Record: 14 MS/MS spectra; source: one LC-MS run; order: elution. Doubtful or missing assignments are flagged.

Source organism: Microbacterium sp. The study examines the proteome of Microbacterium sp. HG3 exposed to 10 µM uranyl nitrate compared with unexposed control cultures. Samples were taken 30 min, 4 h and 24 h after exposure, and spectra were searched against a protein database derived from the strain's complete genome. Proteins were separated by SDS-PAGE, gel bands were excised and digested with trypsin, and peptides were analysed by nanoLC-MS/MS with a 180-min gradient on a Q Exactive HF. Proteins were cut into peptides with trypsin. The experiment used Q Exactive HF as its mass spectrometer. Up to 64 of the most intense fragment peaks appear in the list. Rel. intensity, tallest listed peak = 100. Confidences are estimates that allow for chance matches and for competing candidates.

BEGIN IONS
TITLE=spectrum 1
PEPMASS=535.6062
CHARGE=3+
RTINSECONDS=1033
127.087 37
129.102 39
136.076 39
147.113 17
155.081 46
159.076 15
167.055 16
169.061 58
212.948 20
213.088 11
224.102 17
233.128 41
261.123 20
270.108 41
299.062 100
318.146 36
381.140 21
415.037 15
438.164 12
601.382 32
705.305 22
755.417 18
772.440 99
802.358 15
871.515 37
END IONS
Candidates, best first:
  EGTEGPYVGNGGAIRK	90%
Precursor error: +0.8 ppm; Share of listed intensity explained: 70%; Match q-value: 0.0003
Fragment matches: 127.087 [GP-CO internal], 129.102 [y1-H2O], 136.076 [Y immonium], 147.113 [y1], 155.081 [GP internal], 159.076 [a2], 169.061 [b2-H2O], 233.128 [PY-CO internal], 261.123 [PY internal], 270.108 [b3-H2O], 318.146 [GPY internal], 601.382 [y6], 755.417 [y8-NH3], 772.440 [y8], 871.515 [y9]

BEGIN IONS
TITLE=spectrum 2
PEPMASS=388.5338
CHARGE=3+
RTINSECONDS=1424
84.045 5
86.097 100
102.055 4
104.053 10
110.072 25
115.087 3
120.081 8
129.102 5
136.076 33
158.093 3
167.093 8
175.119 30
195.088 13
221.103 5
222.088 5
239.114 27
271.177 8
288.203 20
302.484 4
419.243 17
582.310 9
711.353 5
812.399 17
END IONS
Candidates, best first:
  LTHTEYMLR	99%
Precursor error: -0.8 ppm; Share of listed intensity explained: 87%; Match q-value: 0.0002
Fragment matches: 84.045 [E-H2O immonium], 86.097 [L/I immonium], 102.055 [E immonium], 104.053 [M immonium], 110.072 [H immonium], 136.076 [Y immonium], 158.093 [y1-NH3], 175.119 [y1], 221.103 [TH-H2O internal], 239.114 [TH internal], 271.177 [y2-NH3], 288.203 [y2], 419.243 [y3], 582.310 [y4], 711.353 [y5], 812.399 [y6]

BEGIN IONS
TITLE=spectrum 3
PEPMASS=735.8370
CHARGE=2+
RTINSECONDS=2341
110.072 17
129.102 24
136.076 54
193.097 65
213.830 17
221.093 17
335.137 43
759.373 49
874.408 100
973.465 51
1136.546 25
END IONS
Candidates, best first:
  GYNYVDGNNELGR	90%
Precursor error: +4.0 ppm; Share of listed intensity explained: 88%; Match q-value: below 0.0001
Fragment matches: 136.076 [Y immonium], 193.097 [a2], 221.093 [b2], 335.137 [b3], 759.373 [y7], 874.408 [y8], 973.465 [y9], 1136.546 [y10]

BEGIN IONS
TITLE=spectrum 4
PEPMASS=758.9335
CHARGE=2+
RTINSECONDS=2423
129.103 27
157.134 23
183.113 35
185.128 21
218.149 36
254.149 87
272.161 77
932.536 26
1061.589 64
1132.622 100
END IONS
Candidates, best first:
  LSAIAESATLKVDAK	90%
Precursor error: +1.1 ppm; Share of listed intensity explained: 100%; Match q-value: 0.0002
Fragment matches: 129.103 [y1-H2O], 157.134 [AI-CO internal], 183.113 [b2-H2O], 185.128 [AI internal], 218.149 [y2], 254.149 [b3-H2O], 272.161 [b3], 932.536 [y9], 1061.589 [y10], 1132.622 [y11]

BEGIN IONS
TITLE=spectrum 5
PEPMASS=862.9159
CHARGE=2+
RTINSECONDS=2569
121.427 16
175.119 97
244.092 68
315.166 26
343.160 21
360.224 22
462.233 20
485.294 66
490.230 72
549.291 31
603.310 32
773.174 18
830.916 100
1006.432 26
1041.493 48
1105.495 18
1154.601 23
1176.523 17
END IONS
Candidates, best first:
  AGDVFIVTEEDRM(+15.99)AR	90%
Precursor error: -1.6 ppm; Share of listed intensity explained: 85%; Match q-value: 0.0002; Source protein: Translation initiation factor IF-2 (infB, A0AAJ5SH03)
Fragment matches: 175.119 [y1], 244.092 [b3], 315.166 [a4], 343.160 [b4], 360.224 [VFI internal], 462.233 [a5], 485.294 [y4-CH4SO], 490.230 [b5], 549.291 [y4], 603.310 [b6], 830.916 [parent-CH4SO 2+], 1006.432 [y8-NH3], 1105.495 [y9-NH3], 1176.523 [b11]

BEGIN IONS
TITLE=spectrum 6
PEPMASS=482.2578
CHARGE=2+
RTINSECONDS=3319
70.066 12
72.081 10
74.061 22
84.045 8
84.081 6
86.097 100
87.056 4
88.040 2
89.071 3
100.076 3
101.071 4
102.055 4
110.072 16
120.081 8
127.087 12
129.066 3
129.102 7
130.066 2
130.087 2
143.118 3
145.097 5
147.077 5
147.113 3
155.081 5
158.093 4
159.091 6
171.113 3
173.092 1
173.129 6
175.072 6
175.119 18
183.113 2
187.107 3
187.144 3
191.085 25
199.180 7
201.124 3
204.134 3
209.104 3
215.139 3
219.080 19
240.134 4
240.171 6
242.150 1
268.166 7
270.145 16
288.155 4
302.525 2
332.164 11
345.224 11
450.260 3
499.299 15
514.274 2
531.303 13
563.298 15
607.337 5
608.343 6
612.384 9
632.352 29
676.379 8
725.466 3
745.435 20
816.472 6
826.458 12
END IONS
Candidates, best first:
  M(+15.99)ALTWGIR	99%
Precursor error: +0.3 ppm; Share of listed intensity explained: 55%; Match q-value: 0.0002
Fragment matches: 74.061 [T immonium], 86.097 [L/I immonium], 143.118 [GI-CO internal], 155.081 [b2-CH4SO], 158.093 [y1-NH3], 159.091 [W immonium], 171.113 [GI internal], 175.119 [y1], 187.144 [LT-CO internal], 191.085 [a2], 215.139 [LT internal], 219.080 [b2], 268.166 [b3-CH4SO], 332.164 [b3], 345.224 [y3], 450.260 [parent-CH4SO 2+], 514.274 [y4-NH3], 531.303 [y4], 632.352 [y5], 745.435 [y6], 816.472 [y7]

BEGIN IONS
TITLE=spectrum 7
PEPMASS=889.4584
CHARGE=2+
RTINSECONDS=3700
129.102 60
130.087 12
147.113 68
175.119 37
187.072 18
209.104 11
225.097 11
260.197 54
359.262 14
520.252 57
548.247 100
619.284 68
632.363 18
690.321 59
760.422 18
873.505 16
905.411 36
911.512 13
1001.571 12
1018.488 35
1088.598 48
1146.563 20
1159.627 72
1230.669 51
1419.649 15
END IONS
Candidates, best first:
  (-17.03)-QAIDHAASQLGAGESVIK	99%
Precursor error: +0.9 ppm; Share of listed intensity explained: 93%; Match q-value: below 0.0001
Fragment matches: 129.102 [y1-H2O], 130.087 [y1-NH3], 147.113 [y1], 187.072 [GE internal], 209.104 [HA internal], 260.197 [y2], 359.262 [y3], 520.252 [a5], 548.247 [b5], 619.284 [b6], 632.363 [y6], 690.321 [b7], 760.422 [y8], 873.505 [y9], 905.411 [b9], 1001.571 [y10], 1018.488 [b10], 1088.598 [y11], 1146.563 [b12], 1159.627 [y12], 1230.669 [y13], 1419.649 [b15]

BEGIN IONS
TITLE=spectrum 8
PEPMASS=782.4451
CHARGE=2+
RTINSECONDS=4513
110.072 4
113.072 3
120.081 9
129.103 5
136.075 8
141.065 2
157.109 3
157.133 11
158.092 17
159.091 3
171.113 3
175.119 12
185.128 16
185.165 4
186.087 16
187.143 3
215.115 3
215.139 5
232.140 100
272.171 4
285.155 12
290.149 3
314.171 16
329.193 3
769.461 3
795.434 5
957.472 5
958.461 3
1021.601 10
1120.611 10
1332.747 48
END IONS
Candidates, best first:
  AIEIPRDLLPVDGR	90%
Precursor error: -1.5 ppm; Share of listed intensity explained: 73%; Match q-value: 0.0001
Fragment matches: 157.109 [y1-H2O], 157.133 [a2], 158.092 [y1-NH3], 175.119 [y1], 185.128 [b2], 215.115 [y2-NH3], 232.140 [y2], 314.171 [b3], 769.461 [y7], 795.434 [b7], 1021.601 [b9], 1120.611 [y10-NH3], 1332.747 [b12]

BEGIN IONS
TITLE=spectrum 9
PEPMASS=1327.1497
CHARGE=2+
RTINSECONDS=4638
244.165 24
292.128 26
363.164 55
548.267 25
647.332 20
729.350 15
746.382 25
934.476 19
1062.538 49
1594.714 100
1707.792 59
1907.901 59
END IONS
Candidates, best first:
  GYAAIGNVSIIGSSGEDGASTVVGADSAK	90%
Precursor error: -1.1 ppm; Share of listed intensity explained: 95%; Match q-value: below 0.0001
Fragment matches: 292.128 [b3], 363.164 [b4], 548.267 [y6], 647.332 [y7], 729.350 [b8-NH3], 746.382 [b8], 934.476 [y10], 1062.538 [y12], 1594.714 [y18], 1707.792 [y19], 1907.901 [b21]

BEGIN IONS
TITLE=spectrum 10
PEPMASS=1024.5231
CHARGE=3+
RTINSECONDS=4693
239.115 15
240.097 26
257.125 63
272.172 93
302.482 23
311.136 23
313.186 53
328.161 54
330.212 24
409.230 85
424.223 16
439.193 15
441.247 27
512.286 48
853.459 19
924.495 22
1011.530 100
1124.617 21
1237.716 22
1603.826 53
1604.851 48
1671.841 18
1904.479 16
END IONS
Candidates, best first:
  LAQQAQGAVAAYLDGETM(+15.99)LLSATSAGKHPR	90%
Precursor error: -1.0 ppm; Share of listed intensity explained: 73%; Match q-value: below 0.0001; Source protein: Polyribonucleotide nucleotidyltransferase (pnp, A0AAJ5SH08)
Fragment matches: 257.125 [QQ internal], 272.172 [y2], 313.186 [b3], 328.161 [AQQ internal], 409.230 [y3], 424.223 [b4-NH3], 441.247 [b4], 512.286 [b5], 853.459 [y8], 924.495 [y9], 1011.530 [y10], 1124.617 [y11], 1237.716 [y12], 1671.841 [y16]

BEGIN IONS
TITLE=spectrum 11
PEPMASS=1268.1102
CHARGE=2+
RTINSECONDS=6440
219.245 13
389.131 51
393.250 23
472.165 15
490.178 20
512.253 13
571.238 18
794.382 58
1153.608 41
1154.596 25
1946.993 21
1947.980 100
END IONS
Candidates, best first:
  TGDDTVPPVVLTMTQADPWSNYK	60%
Fragment matches: 389.131 [b4], 393.250 [VPPV internal], 472.165 [b5-H2O], 490.178 [b5], 571.238 [b6-H2O], 794.382 [y6], 1946.993 [y17]

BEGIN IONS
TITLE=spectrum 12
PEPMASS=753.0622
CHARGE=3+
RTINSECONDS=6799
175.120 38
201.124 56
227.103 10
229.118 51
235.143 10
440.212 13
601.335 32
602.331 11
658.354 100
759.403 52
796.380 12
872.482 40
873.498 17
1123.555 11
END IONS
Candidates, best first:
  EVVPENVADAVYVLTGPELSR	90%
Precursor error: +0.4 ppm; Share of listed intensity explained: 89%; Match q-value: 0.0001; Source protein: Short-chain dehydrogenase (RSA3_08345, A0A147F878)
Fragment matches: 175.120 [y1], 201.124 [a2], 227.103 [PE internal], 229.118 [b2], 440.212 [VPEN internal], 601.335 [y5], 658.354 [y6], 759.403 [y7], 872.482 [y8], 1123.555 [b11]

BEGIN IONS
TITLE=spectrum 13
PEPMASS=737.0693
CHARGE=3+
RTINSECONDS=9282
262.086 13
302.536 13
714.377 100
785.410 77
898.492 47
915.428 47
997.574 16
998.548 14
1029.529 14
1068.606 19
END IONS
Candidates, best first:
  M(+15.99)NPETLAAALLAVLAPIAEER	90%
Precursor error: +1.7 ppm; Share of listed intensity explained: 89%; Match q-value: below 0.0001; Source protein: Arginine--tRNA ligase (argS, A0AAJ5SH36)
Fragment matches: 262.086 [b2], 714.377 [y6], 785.410 [y7], 898.492 [y8], 915.428 [b9], 997.574 [y9], 1068.606 [y10]

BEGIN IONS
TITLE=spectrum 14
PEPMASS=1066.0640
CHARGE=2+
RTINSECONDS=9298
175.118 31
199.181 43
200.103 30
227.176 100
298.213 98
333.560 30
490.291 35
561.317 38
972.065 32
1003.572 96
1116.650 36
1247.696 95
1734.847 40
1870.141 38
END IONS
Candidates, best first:
  ILAVDDEQMLTDLLAMALR	90%
Precursor error: +3.3 ppm; Share of listed intensity explained: 78%; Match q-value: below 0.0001
Fragment matches: 175.118 [y1], 199.181 [a2], 227.176 [b2], 298.213 [b3], 561.317 [y5], 1003.572 [y9], 1116.650 [y10], 1247.696 [y11], 1734.847 [y15]